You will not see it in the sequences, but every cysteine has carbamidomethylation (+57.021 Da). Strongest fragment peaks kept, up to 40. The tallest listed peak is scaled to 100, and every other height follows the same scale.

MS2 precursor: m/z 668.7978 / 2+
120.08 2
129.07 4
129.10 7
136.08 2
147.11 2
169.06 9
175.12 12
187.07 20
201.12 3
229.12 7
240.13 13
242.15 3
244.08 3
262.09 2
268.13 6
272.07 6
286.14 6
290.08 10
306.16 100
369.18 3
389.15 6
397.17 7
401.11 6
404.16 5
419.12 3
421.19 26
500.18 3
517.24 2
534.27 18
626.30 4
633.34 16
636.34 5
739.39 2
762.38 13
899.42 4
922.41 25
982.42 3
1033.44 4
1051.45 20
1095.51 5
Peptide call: EGVECEVIN(+0.98)MR
Match confidence: 99%
Mods: deamidation on N9; Molecular formula: C53H89N15O21S2; Calculated monoisotopic mass: 1335.5799 Da; Error: +0.9 ppm; Explained intensity: 83%; Bond coverage: 9 of 10; Protein's organism: Homo sapiens
Fragment annotation:
169.06 b2-18
175.12 y1
187.07 b2
201.12 int. VE-28
229.12 int. VE
262.09 int. EC-28
268.13 b3-18
272.07 int. EC-18
286.14 b3
290.08 int. EC
306.16 y2
389.15 int. VEC
397.17 b4-18
401.11 int. ECE-18
404.16 y3-17
419.12 int. ECE
421.19 y3
517.24 y4-17
534.27 y4
633.34 y5
762.38 y6
922.41 y7
1033.44 y8-18
1051.45 y8

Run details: The biological material was derived from Homo sapiens. The sample: clinical group: histologically normal; time: adult; material: pancreas; extract: basic reversed-phase peptide fractionation; method: basic reversed-phase fractionation, LTQ Orbitrap Elite; fraction: 14. The peptides come from proteins digested with trypsin. Precursors were fragmented using HCD.